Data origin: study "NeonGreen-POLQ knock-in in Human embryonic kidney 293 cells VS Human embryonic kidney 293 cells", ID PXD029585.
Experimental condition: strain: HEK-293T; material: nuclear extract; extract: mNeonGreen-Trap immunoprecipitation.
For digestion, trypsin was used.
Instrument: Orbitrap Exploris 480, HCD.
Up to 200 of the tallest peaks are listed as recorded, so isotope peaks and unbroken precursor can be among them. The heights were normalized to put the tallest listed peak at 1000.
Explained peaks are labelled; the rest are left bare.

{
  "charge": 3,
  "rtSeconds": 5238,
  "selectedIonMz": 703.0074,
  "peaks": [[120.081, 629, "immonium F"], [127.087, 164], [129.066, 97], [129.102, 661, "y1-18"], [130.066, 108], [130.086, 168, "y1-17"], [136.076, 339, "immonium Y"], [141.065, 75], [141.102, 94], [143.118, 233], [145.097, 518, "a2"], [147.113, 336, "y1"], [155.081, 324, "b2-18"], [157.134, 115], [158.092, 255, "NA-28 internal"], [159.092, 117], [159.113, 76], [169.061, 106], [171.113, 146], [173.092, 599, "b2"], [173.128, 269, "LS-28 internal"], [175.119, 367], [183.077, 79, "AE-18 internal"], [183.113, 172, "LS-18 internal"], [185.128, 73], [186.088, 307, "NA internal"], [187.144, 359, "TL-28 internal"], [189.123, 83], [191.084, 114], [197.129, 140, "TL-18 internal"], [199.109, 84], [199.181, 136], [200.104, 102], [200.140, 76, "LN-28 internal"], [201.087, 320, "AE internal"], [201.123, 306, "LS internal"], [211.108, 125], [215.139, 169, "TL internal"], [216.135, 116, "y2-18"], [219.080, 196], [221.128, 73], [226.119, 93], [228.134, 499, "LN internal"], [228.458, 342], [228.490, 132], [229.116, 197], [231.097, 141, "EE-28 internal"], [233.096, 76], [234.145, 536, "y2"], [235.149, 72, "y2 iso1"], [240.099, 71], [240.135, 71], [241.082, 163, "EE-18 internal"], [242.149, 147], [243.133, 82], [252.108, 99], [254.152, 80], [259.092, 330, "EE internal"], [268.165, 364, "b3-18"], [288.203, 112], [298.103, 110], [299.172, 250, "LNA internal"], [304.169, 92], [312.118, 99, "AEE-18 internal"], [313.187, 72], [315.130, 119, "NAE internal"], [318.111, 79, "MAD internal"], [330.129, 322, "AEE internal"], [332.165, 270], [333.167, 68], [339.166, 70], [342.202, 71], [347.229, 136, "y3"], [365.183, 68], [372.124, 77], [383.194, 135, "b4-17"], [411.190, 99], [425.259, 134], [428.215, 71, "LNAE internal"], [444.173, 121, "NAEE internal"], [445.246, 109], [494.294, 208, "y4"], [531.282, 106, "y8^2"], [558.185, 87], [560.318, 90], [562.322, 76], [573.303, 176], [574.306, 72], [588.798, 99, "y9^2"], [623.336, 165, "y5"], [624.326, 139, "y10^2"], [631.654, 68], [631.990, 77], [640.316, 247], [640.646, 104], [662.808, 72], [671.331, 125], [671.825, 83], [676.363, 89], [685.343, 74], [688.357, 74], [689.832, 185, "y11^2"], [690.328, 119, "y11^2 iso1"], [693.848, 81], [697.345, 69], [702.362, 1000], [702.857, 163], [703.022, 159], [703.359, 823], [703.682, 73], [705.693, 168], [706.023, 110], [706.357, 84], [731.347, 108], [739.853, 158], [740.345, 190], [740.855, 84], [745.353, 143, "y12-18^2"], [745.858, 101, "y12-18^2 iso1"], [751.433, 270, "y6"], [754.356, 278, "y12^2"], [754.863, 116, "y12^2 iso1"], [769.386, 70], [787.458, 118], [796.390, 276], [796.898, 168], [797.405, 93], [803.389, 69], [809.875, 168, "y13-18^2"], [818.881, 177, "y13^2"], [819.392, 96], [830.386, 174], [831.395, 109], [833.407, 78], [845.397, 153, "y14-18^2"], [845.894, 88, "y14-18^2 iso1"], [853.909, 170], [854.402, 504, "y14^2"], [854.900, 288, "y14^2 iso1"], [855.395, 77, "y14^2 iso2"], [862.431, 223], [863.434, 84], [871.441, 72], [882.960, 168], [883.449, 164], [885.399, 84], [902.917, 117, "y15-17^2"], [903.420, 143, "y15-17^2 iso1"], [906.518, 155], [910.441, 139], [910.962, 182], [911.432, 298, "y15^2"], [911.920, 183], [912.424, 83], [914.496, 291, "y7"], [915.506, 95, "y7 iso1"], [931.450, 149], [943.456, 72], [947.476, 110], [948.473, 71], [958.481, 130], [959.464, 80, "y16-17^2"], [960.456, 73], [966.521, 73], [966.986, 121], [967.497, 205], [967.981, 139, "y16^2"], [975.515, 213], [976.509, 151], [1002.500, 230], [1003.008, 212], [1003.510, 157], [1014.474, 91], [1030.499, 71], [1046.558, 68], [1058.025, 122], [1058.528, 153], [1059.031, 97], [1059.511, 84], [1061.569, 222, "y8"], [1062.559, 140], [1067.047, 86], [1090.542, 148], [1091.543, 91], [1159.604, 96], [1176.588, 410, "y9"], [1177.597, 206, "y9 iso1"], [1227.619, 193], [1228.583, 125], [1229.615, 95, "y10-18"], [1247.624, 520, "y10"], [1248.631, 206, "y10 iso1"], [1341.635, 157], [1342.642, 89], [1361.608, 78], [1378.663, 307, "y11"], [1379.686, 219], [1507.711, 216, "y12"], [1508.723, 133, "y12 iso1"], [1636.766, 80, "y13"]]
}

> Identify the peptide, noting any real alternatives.
1. ATLNAEEMADFYKEFLSK: 0.99
Apparently also in the isolation window: M[Oxidation]ALIQMGSVEEAVQALIDLHNHDLGENHHLR [z=5] - 175.12 y1 | 219.08 b2 | 288.20 y2 | 332.17 b3 | 425.26 y3 | 445.25 b4 | 562.32 y4 | 573.30 b5 | 676.36 y5 | 862.43 y7 | 975.52 y8 | 1090.54 y9 | 1341.64 y11